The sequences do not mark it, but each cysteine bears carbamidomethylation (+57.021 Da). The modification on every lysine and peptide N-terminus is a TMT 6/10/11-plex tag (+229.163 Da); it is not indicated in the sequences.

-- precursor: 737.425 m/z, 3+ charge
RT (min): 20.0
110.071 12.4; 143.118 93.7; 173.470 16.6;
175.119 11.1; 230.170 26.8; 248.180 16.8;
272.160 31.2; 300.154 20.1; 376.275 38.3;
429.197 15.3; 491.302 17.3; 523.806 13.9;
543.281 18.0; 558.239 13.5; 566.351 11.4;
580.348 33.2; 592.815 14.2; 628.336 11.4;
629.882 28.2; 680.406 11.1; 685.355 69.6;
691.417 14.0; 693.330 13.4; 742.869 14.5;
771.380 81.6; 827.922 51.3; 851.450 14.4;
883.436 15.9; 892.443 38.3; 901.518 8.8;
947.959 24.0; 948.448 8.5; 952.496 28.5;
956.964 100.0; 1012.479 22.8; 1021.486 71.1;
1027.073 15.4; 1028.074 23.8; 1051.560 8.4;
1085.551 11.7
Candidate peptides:
1. TKPTCLVTCSLDK 0.90
Theoretical neutral mass: 2209.2419 Da
Bond coverage: 7 of 12
From protein: RWD domain-containing protein (CTHT_0013280, G0S1E2)
Residues: 229-241
Observed mass: 2209.253 Da
Order taken from the database: T1-C5, S10-L11
Interpreted peaks:
whole tag: 230.170
y1: 376.275
y2: 491.302
b5 2+: 523.806
b6 2+: 580.348
b7 2+: 629.882
b8 2+: 680.406
y4: 691.417
y5: 851.450
y6: 952.496
y7: 1051.560

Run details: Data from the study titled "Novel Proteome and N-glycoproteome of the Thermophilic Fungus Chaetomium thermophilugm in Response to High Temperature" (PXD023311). The biological source of the sample is Thermochaetoides thermophila. Conditions of this sample: strain: CGMCC 3.17990; material: mycelium; medium: CCM medium; time: 3 days growth; temperature: 30, 50 and 55 °C mixed in one TMT set; fraction: 1. Protein digestion was performed with trypsin. The instrument was Q Exactive Plus, and the fragmentation method was HCD.